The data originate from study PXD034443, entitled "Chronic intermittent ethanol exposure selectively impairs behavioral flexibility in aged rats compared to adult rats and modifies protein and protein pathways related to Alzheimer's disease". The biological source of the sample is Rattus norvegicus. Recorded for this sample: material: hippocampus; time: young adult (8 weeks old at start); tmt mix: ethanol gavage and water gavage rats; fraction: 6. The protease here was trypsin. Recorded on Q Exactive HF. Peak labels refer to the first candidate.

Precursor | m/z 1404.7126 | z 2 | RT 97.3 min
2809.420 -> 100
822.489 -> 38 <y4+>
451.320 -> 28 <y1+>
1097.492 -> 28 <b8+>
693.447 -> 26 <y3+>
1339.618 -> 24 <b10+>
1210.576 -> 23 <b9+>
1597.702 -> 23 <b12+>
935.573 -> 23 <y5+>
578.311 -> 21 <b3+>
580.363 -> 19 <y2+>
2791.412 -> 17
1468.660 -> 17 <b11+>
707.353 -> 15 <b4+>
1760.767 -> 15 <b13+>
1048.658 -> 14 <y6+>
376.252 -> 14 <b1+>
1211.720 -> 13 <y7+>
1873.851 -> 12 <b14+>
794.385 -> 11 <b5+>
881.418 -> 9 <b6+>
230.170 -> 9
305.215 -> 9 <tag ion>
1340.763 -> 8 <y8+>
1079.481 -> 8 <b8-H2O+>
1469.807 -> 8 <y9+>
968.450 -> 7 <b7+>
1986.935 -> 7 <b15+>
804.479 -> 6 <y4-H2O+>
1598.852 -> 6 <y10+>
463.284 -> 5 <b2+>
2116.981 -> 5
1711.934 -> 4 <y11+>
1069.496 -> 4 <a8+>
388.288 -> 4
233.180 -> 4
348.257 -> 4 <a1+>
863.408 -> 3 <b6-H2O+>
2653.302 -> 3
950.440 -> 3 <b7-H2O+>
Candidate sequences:
1. [+304.2071]-ASDESSSELEEEYLIELEK[+304.2071], probability 0.99
Chemical formula: C109[13C]14H196N22[15N]4O47; Theoretical neutral mass: 2807.4097 Da; Precursor error: +0.3 ppm; Backbone bonds with an ion: 18 of 18; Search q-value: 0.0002; Protein: Tetratricopeptide repeat domain 1 (Ttc1, A0ABK0LFF9); Protein positions: 84-102; Order taken from the database: none